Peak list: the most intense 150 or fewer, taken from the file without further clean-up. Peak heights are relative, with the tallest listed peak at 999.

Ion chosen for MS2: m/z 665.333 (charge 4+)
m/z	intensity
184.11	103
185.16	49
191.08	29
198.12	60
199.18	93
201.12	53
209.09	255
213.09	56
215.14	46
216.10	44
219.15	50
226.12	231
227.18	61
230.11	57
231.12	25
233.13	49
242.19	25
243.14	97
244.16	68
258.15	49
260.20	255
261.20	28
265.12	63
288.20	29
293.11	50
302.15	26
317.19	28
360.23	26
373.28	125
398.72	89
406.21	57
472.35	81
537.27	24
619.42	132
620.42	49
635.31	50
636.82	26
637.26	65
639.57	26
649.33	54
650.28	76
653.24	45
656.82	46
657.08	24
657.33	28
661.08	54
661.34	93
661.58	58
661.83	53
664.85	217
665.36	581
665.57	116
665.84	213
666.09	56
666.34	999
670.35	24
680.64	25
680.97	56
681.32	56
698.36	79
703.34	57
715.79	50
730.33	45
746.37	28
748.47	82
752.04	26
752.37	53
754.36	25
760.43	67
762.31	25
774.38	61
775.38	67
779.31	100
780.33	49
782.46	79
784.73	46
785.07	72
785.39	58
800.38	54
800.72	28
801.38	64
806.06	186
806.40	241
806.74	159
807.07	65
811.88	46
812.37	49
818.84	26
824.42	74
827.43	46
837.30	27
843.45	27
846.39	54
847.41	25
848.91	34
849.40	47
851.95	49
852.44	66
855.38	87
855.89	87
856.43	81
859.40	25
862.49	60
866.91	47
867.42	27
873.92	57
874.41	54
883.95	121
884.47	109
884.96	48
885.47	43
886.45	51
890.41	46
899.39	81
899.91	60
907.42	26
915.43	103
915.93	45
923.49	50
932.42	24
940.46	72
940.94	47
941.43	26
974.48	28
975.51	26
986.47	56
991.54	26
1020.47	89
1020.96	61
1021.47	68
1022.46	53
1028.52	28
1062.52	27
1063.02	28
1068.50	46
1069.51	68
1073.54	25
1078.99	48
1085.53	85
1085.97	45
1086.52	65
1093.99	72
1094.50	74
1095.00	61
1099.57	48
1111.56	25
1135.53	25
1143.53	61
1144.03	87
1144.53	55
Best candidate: NKYEDEINKRTEM[+15.9949]ENEFVLIK
Chance of being right: 99%
Theoretical neutral mass: 2657.3007 Da | Explained intensity: 29%
Explained peaks:
m/z 260.20: y2
m/z 373.28: y3
m/z 472.35: y4
m/z 619.42: y5
m/z 748.47: y6
m/z 862.49: y7
m/z 991.54: y8
m/z 883.95: y14++
m/z 670.35: y16+++
m/z 1062.52: y17++
m/z 806.06: y19+++
m/z 243.14: b2
m/z 406.21: b3
m/z 650.28: b5
m/z 779.31: b6
m/z 1020.47: b16++
m/z 680.64: b16+++
m/z 1093.99: b17++
m/z 1143.53: b18++
m/z 800.38: b19+++
m/z 242.19: y2-H2O
m/z 226.12: b2-NH3
m/z 636.82: b10-H2O++
m/z 890.41: b14-NH3++
m/z 649.33: precursor-CH4SO++++
m/z 661.08: precursor-NH3++++
m/z 360.23: FVL internal
m/z 261.20: y2 13C
m/z 620.42: y5 13C
m/z 680.97: b16+++ 13C
m/z 800.72: b19+++ 13C
m/z 806.40: y19+++ 13C
m/z 806.74: y19+++ 13C2
m/z 807.07: y19+++ 13C3
m/z 1063.02: y17++ 13C
m/z 1094.50: b17++ 13C
m/z 1095.00: b17++ 13C2
m/z 1144.03: b18++ 13C
m/z 1144.53: b18++ 13C2

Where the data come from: Taxonomy: Homo sapiens. The sample: material: high-grade serous ovarian tumour tissue; clinical group: high-grade serous ovarian cancer. Enzyme used for proteolysis: trypsin. Spectra were acquired by HCD fragmentation.